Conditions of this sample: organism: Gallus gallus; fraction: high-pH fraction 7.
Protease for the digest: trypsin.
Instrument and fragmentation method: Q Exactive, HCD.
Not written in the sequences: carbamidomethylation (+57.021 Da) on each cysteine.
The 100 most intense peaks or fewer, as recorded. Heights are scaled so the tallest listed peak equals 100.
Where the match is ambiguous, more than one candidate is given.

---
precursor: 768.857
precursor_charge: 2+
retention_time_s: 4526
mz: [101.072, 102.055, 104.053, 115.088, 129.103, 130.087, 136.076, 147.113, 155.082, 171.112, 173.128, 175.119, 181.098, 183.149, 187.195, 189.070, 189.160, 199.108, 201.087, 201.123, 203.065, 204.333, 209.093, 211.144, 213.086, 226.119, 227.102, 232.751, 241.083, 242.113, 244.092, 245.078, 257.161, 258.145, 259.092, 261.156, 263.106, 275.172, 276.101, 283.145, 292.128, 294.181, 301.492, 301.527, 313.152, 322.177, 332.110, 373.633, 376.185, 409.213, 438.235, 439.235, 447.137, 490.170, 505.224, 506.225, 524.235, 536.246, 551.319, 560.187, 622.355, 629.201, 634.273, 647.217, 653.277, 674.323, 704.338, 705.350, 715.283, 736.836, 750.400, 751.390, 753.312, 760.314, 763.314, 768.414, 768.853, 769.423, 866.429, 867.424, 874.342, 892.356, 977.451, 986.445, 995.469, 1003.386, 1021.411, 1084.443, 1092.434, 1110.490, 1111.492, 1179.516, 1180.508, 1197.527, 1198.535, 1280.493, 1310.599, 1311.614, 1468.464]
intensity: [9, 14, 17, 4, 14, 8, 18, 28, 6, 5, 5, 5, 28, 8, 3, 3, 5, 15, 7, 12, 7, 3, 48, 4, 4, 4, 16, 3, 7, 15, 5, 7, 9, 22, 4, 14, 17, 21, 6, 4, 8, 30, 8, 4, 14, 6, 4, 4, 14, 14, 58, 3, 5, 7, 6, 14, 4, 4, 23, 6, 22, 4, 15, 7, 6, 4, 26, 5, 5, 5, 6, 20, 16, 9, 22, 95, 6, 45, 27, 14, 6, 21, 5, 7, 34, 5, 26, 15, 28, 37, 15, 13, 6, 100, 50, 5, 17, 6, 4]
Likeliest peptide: EPISDEDEALYQK
How sure: 99%
Lower-ranked matches: none
PTMs: none
Calculated mass: 1535.6991 Da
Explained intensity: 55%
Bonds covered: 12 of 12
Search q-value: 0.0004
Protein: Transport and golgi organization 6 homolog (TMCO7, A0A8V0XW65)
Precursor neutral mass: 1535.699 Da
Fragment ions:
- y(1), 147.113
- y(2), 275.172
- y(3), 438.235
- y(4), 551.319
- y(5), 622.355
- y(6), 751.390
- y(7), 866.429
- y(8), 995.469
- y(9), 1110.490
- y(10), 1197.527
- y(11), 1310.599
- y(12)(2+), 704.338
- b(2), 227.102
- y(1)-H2O, 129.103
- y(1)-NH3, 130.087
- y(2)-H2O, 257.161
- y(2)-NH3, 258.145
- y(8)-H2O, 977.451
- y(10)-H2O, 1179.516
- b(2)-H2O, 209.093
- b(3)-H2O, 322.177
- b(4)-H2O, 409.213
- b(5)-H2O, 524.235
- b(6)-H2O, 653.277
- a(1), 102.055
- a(2), 199.108
- prec(2+), 768.853
- IS-CO internal, 173.128
- PI-CO internal, 183.149
- EA internal, 201.087
- IS internal, 201.123
- SD internal, 203.065
- PI internal, 211.144
- DE internal, 245.078
- YQ internal, 292.128
- SDE internal, 332.110
- SDED internal, 447.137
- imm(Q), 101.072
- imm(Y), 136.076
- y(3)+i, 439.235
- y(9)+i, 1111.492
- y(10)+i, 1198.535
- y(11)+i, 1311.614